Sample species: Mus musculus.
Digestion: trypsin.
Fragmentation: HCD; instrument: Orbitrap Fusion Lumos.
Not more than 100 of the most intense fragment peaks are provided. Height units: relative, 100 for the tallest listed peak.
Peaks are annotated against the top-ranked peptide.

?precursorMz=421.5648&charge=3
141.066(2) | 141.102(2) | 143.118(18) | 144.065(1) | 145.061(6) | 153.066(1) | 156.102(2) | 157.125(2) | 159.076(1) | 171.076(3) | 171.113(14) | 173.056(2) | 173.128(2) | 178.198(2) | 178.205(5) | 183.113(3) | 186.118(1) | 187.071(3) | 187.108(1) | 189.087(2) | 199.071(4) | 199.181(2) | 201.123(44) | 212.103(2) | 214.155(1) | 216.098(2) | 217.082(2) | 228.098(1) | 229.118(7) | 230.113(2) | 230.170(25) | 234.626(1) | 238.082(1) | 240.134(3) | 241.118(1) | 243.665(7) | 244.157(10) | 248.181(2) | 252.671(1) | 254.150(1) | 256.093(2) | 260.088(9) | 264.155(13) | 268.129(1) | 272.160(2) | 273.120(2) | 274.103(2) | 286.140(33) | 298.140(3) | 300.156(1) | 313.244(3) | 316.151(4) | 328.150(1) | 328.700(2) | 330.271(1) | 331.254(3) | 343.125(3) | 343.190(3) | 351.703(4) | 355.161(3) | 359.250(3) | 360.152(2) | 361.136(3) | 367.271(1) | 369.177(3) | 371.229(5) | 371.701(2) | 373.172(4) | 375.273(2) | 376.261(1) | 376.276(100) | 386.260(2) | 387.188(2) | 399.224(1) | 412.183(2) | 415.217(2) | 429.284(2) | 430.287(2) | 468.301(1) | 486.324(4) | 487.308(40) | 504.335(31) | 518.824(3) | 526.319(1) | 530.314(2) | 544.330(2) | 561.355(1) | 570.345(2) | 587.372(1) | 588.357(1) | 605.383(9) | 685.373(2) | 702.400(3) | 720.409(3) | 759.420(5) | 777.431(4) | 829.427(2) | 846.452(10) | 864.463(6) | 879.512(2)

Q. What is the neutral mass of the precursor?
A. By the relation M = (m/z − 1.00728) × 3, M is 1261.673 Da.

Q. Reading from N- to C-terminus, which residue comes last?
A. Lysine, i.e. K.

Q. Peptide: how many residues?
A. The peptide has 10 residues.

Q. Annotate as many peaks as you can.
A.
  143.12 a2
  145.06 internal SG
  159.08 internal AD-CO
  171.11 b2
  173.06 internal GD
  173.13 internal IS-CO
  183.11 internal IS-H2O
  187.07 internal AD
  189.09 internal DT-CO
  199.07 internal DT-H2O
  201.12 internal IS
  212.10 internal TQ-H2O
  217.08 internal DT
  229.12 internal DI
  230.11 internal TQ
  230.17 intact tag
  244.16 y2-NH3^2+
  252.67 y2^2+
  256.09 internal GDT-H2O
  260.09 internal SGD
  268.13 b3-H2O
  274.10 internal GDT
  286.14 b3
  298.14 internal DIS-H2O
  300.16 internal ADI
  316.15 internal DIS
  351.70 y4-H2O^2+
  359.25 y1-NH3
  361.14 internal SGDT
  371.23 a4
  373.17 internal DISG
  376.28 y1
  387.19 internal ADIS
  399.22 b4
  486.32 y2-H2O
  487.31 y2-NH3
  504.34 y2
  587.37 y3-H2O
  588.36 y3-NH3
  605.38 y3
  702.40 y4-H2O
  720.41 y4
  759.42 y5-H2O
  777.43 y5
  846.45 y6-H2O
  864.46 y6

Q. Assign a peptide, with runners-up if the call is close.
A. {"VADISGDTQK(tmt)": "99%"}

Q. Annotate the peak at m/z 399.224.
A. m/z 399.224 = b4; the first 4 residues (VADI), charge 1+.

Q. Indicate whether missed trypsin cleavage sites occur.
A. No, none.

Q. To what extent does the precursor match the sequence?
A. The calculated m/z equals 421.5645; accordingly, the error equals +0.7 ppm.

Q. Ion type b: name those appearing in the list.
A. b2, b3 and b4.